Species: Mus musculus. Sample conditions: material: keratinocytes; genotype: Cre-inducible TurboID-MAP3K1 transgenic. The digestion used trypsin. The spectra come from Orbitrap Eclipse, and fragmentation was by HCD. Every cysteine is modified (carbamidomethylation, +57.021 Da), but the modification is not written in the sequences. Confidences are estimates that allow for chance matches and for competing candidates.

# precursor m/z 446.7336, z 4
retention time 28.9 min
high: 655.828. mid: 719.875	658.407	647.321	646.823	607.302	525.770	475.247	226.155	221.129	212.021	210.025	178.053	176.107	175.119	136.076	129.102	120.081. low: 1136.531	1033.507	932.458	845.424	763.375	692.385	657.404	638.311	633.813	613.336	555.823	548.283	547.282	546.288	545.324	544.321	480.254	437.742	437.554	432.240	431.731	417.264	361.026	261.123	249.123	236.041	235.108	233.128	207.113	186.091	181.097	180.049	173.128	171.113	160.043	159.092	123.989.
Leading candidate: FTPKPYTSSARPFER
Probability correct: 99%
Modified residues: none
Error: -0.0 ppm
Backbone bonds with an ion: 10 of 14
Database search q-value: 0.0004
Organism: Mus musculus
Marked peaks:
immonium F	120.081
immonium Y	136.076
y1	175.119
a2	221.129
internal-PK	226.155
internal-PY-CO	233.128
b2	249.123
internal-PY	261.123
y7(2+)	431.731
y11(3+)	437.554
y8(2+)	475.247
y12(3+)	480.254
y9(2+)	525.770
y14(3+)	546.288
y4	548.283
y10(2+)	607.302
y11-H2O(2+)	646.823
y11-NH3(2+)	647.321
y11(2+)	655.828
y12(2+)	719.875
y7-NH3	845.424
y8-NH3	932.458
y9-NH3	1033.507